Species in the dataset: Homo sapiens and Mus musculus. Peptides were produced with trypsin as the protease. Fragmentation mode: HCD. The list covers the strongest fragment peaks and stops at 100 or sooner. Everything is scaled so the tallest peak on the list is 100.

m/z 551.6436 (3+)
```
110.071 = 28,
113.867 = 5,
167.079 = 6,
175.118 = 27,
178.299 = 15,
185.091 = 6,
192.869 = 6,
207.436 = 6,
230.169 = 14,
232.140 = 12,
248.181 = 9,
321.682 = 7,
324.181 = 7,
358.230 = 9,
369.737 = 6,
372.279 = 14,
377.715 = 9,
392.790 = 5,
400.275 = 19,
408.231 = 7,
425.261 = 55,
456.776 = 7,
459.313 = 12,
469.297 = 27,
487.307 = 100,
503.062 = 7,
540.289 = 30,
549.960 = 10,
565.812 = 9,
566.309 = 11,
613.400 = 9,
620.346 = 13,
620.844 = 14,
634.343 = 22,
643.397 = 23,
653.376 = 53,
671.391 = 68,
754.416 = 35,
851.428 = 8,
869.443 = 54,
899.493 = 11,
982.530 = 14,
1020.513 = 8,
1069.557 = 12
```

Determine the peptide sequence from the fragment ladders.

The precursor m/z of 551.6436 at charge 3+ translates to a neutral mass of 1651.909 Da.

Reading the y ions from the C-terminus, with water plus a proton (19.018) as the start:
y1 175.118: +156.100 = R
y3 425.261: +250.143 = maybe H + L/I; order not shown
y4 540.289: +115.028 = D
y5 653.376: +113.087 = L/I
y6 754.416: +101.040 = T
y7 869.443: +115.027 = D
y8 982.530: +113.087 = L/I
y9 1069.557: +87.027 = S
Between the last y ion and the whole peptide (MH+): 583.36 = a stretch that the mass alone does not identify

b series (read from the N-terminus; start 1.007, a proton):
b2 400.275: +399.268 = maybe A + V, or G + L/I, after taking off the terminal +229.16; order not shown
b3 487.307: +87.032 = S
b5 671.391: +184.084 = maybe P + S; order not shown
b7 899.493: +228.102 = maybe D + L/I, or E + V, or M + P, or N + N; order not shown

Joining the ladders at b 487.307 and y 1069.557: 97.06 = P

Putting the steps together: <gap 399.268>SPSLDTLD<gap 250.143>R. This is not a full sequence. Any L could be I.

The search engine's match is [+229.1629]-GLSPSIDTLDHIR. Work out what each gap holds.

The gap of 399.268 is [+229.1629]-GL, calculated 399.268.
The gap of 250.143 is HI, calculated 250.143.
The whole peptide comes to 1651.910 Da, against 1651.909 measured.

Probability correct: 99%
Fragment matches:
110.071,imm H
167.079,SP-18 internal
175.118,y1
185.091,SP internal
230.169,whole tag
372.279,a2
377.715,y6^2
400.275,b2
408.231,y3-17
425.261,y3
459.313,a3
469.297,b3-18
487.307,b3
540.289,y4
643.397,a5
653.376,y5
671.391,b5
754.416,y6
851.428,y7-18
869.443,y7
899.493,b7
982.530,y8
1069.557,y9